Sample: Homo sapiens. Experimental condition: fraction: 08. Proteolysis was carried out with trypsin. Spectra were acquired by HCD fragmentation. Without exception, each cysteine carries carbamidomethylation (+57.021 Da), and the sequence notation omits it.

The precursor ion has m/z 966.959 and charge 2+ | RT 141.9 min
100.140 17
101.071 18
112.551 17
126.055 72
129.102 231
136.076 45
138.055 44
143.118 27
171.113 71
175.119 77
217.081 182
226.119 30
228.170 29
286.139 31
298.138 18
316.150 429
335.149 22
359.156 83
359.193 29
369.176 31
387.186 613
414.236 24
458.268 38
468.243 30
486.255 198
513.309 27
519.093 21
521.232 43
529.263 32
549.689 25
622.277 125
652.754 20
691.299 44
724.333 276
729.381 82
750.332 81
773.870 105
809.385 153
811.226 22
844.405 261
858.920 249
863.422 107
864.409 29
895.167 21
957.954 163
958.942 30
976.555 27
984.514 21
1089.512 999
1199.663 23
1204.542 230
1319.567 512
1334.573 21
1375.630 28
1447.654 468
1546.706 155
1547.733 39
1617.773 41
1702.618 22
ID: TDVAVKDDPELQTWCR 0.99
Formula: C82H129N23O29S
Calculated mass: 1931.9047 Da
Matched intensity: 84%
Cleavages seen: 13 of 15
From protein: Polyunsaturated fatty acid lipoxygenase ALOX15 (ALOX15, P16050)
Residues: 485-500
Order not shown by the fragments: T1-D2, P9-E10
Fragment matches:
100.140 17 ?
101.071 18 imm. Q
112.551 17 ?
126.055 72 ?
129.102 231 ?
136.076 45 ?
138.055 44 ?
143.118 27 internal VA-CO
171.113 71 internal VA
175.119 77 y1
217.081 182 b2
226.119 30 ?
228.170 29 internal VK
286.139 31 internal DVA
298.138 18 b3-H2O
316.150 429 b3
335.149 22 y2
359.156 83 internal KDD
359.193 29 a4
369.176 31 b4-H2O
387.186 613 b4
414.236 24 internal AVKD
458.268 38 ?
468.243 30 b5-H2O
486.255 198 b5
513.309 27 ?
519.093 21 ?
521.232 43 y3
529.263 32 ?
549.689 25 ?
622.277 125 y4
652.754 20 ?
691.299 44 ?
724.333 276 y11²⁺
729.381 82 b7
750.332 81 y5
773.870 105 y12²⁺
809.385 153 y13²⁺
811.226 22 ?
844.405 261 b8
858.920 249 y14²⁺
863.422 107 y6
864.409 29 ?
895.167 21 ?
957.954 163 precursor-H2O²⁺
958.942 30 ?
976.555 27 ?
984.514 21 ?
1089.512 999 y8
1199.663 23 ?
1204.542 230 y9
1319.567 512 y10
1334.573 21 ?
1375.630 28 ?
1447.654 468 y11
1546.706 155 ?
1547.733 39 ?
1617.773 41 y13
1702.618 22 ?